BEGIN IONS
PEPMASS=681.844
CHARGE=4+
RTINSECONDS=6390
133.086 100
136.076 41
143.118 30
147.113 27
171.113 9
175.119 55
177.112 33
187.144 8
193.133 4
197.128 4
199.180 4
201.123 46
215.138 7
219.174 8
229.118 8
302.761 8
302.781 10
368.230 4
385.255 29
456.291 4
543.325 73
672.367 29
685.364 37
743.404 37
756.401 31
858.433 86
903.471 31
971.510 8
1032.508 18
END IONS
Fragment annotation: 175.119: y1 | 385.255: y3 | 193.133: y3++ | 456.291: y4 | 543.325: y5 | 672.367: y6 | 743.404: y7 | 858.433: y8 | 971.510: y9 | 171.113: b2 | 368.230: y3-NH3 | 143.118: a2 | 201.123: internal SL | 229.118: internal DI | 136.076: imm(Y)
Best candidate: VAGTWYSLAM(+15.99)AASDISLLDAQ(+0.98)SAPLR
Confidence: 90%
Molecular formula: C120H190N30O40S; Bonds covered: 9 of 25; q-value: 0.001; Source protein: Beta-lactoglobulin (LGB, P02754); Protein positions: 31-56; Order taken from the database: V1-A2, G3-L17, P24-L25

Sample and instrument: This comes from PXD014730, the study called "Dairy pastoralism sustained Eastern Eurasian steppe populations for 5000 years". Organism: Homo sapiens. Sample conditions: material: dental calculus; extract: demineralized, SP3 protein extraction. Proteins were digested with trypsin. Spectra were acquired on Q Exactive.